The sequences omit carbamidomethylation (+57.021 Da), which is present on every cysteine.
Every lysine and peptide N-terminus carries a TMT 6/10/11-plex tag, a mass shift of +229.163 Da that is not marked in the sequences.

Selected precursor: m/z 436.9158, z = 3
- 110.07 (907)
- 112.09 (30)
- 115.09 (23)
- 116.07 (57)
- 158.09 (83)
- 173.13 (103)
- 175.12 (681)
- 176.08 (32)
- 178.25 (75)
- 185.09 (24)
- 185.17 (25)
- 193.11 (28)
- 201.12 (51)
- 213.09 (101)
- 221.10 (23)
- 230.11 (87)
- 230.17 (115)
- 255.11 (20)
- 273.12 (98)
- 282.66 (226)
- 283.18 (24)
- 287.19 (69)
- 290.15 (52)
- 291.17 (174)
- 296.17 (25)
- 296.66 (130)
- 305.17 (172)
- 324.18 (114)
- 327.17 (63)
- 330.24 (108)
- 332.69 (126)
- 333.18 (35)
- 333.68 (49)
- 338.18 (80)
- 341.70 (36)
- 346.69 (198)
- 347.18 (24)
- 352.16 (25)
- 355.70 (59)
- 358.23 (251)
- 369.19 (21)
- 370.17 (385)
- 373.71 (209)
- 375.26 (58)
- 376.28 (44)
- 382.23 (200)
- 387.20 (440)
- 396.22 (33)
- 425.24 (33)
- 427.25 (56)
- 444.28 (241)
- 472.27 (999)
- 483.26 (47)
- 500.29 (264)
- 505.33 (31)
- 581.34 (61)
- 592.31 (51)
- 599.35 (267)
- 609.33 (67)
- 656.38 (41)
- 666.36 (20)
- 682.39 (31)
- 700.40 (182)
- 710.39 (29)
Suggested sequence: GANHTVIPDR (99%)
Elemental formula: C53[13C]4H94N17[15N]O17
Matched intensity: 79%
Bond coverage: 9 of 9
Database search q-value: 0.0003
Measured neutral mass: 1307.726 Da
Specificity: one end was not made by the enzyme
Residues whose order the peaks leave open: none
Fragment assignments: 175.12 -> y1; 290.15 -> y2; 387.20 -> y3; 500.29 -> y4; 599.35 -> y5; 700.40 -> y6; 287.19 -> b1; 358.23 -> b2; 472.27 -> b3; 609.33 -> b4; 305.17 -> b4(2+); 710.39 -> b5; 355.70 -> b5(2+); 158.09 -> y1-NH3; 273.12 -> y2-NH3; 369.19 -> y3-H2O; 370.17 -> y3-NH3; 483.26 -> y4-NH3; 581.34 -> y5-H2O; 291.17 -> y5-H2O(2+); 682.39 -> y6-H2O; 341.70 -> y6-H2O(2+); 592.31 -> b4-NH3; 296.17 -> b4-H2O(2+); 296.66 -> b4-NH3(2+); 346.69 -> b5-H2O(2+); 347.18 -> b5-NH3(2+); 396.22 -> b6-H2O(2+); 330.24 -> a2; 444.28 -> a3; 173.13 -> int. TV-CO; 185.09 -> int. PD-CO; 201.12 -> int. TV; 213.09 -> int. PD; 110.07 -> immonium H; 112.09 -> immonium R-NH3; 230.17 -> cleaved tag

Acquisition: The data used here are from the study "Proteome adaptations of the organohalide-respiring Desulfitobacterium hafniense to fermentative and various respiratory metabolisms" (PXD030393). The sample under study is from Desulfitobacterium hafniense DCB-2. Experimental condition: strain: DCB-2; material: cells; extract: OFF-Gel peptide fraction; fraction: 09. Digestion: trypsin. Acquired on Orbitrap Fusion Lumos with HCD.